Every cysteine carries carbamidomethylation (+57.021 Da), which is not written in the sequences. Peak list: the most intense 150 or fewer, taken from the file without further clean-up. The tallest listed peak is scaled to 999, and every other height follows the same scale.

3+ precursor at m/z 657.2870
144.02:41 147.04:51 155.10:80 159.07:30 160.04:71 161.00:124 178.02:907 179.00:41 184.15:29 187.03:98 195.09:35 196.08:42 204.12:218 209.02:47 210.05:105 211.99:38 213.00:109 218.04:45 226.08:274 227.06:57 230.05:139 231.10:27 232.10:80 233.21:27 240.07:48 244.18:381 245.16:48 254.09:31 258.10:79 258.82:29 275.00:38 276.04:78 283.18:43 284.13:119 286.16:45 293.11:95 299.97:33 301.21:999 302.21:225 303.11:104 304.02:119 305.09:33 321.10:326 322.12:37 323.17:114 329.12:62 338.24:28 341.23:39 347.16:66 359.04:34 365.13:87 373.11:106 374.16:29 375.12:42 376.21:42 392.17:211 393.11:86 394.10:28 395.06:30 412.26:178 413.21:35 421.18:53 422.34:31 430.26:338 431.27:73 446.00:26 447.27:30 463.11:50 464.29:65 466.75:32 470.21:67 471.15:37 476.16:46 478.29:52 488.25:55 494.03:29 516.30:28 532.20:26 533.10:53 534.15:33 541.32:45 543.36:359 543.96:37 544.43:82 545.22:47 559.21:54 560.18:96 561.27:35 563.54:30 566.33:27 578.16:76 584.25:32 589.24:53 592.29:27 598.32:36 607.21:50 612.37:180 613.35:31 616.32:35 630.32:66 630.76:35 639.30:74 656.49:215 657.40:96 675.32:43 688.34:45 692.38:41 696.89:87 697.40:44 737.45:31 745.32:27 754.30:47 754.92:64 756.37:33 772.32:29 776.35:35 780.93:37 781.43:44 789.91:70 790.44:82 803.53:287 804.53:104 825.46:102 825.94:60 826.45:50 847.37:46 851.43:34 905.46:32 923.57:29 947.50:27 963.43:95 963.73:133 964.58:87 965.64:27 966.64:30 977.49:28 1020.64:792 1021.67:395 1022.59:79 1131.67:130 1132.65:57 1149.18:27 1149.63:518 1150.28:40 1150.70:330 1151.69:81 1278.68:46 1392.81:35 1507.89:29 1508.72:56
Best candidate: CCAADDKEGCFLLEGPK
Assignment confidence: 0.99
Formula: C81H128N22O29S3
Precursor error: +0.6 ppm
Bonds covered: 13 of 16
Stretches of unproven order: D6-K7, F11-L12, P16-K17
Annotated peaks: 232.10 (b4^2+), 244.18 (y2), 284.13 (y3-NH3), 293.11 (a2), 301.21 (y3), 321.10 (b2), 392.17 (b3), 412.26 (y4-H2O), 413.21 (y4-H2O 13C), 430.26 (y4), 431.27 (y4 13C), 463.11 (b4), 543.36 (y5), 560.18 (b5-H2O), 561.27 (b5-H2O 13C), 578.16 (b5), 584.25 (b10^2+), 696.89 (y12^2+), 789.91 (y14^2+), 803.53 (y7), 804.53 (y7 13C), 825.46 (y15^2+), 905.46 (y16^2+), 963.43 (y8), 1020.64 (y9), 1021.67 (y9 13C), 1149.63 (y10), 1392.81 (y12)

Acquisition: Digestion: trypsin. Dissociation method: HCD. Fragment tolerance: 0.5 m/z.